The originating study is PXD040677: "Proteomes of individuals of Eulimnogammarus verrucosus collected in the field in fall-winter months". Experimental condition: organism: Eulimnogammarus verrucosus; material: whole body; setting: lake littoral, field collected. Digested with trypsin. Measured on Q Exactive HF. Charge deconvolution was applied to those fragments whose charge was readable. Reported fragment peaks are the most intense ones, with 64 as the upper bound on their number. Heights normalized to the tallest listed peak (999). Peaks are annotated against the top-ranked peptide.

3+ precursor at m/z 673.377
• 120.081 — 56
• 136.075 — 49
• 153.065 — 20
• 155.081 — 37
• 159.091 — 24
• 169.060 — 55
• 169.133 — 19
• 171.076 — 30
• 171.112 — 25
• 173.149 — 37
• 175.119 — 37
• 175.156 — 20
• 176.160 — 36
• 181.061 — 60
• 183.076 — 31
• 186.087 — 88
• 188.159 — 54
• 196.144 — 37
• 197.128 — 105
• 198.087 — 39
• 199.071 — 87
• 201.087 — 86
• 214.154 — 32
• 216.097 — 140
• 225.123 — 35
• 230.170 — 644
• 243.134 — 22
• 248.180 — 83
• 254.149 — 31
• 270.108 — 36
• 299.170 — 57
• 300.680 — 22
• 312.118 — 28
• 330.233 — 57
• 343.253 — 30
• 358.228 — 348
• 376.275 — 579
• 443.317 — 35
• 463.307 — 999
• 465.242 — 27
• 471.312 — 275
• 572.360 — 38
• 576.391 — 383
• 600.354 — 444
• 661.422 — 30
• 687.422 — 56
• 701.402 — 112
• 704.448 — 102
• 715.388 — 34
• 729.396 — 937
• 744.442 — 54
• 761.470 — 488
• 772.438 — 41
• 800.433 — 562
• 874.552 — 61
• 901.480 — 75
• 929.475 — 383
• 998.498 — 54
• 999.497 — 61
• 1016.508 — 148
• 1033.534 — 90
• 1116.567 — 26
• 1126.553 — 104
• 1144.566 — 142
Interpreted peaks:
int. IG: 171.112
int. EA-H2O: 183.076
int. GQ: 186.087
int. SQ-H2O: 198.087
int. EA: 201.087
int. SQ: 216.097
int. LE-H2O: 225.123
whole tag: 230.170
int. LE: 243.134
int. QIG: 299.170
a1: 330.233
b1: 358.228
y1: 376.275
a2: 443.317
y2: 463.307
b2: 471.312
a3: 572.360
y3: 576.391
b3: 600.354
y4-NH3: 687.422
a4: 701.402
y4: 704.448
b4: 729.396
y5-NH3: 744.442
y5: 761.470
a5: 772.438
b5: 800.433
y6: 874.552
a6: 901.480
b6: 929.475
b7-H2O: 998.498
b7-H2O iso1: 999.497
b7: 1016.508
a8: 1116.567
b8-H2O: 1126.553
b8: 1144.566
Proposed peptides:
- (+229.16)-QLEEAESQIGQLSK(+229.16) (0.99)
Modifications: a TMT 6/10/11-plex tag on the N-terminus and a TMT 6/10/11-plex tag on K14; Formula: C81[13C]8H150N20[15N]2O30; Calculated monoisotopic mass: 2017.1097 Da; Intensity explained: 87%; Backbone bonds with an ion: 13 of 13; Precursor neutral mass: 2017.109 Da; Residues the ladder does not order: none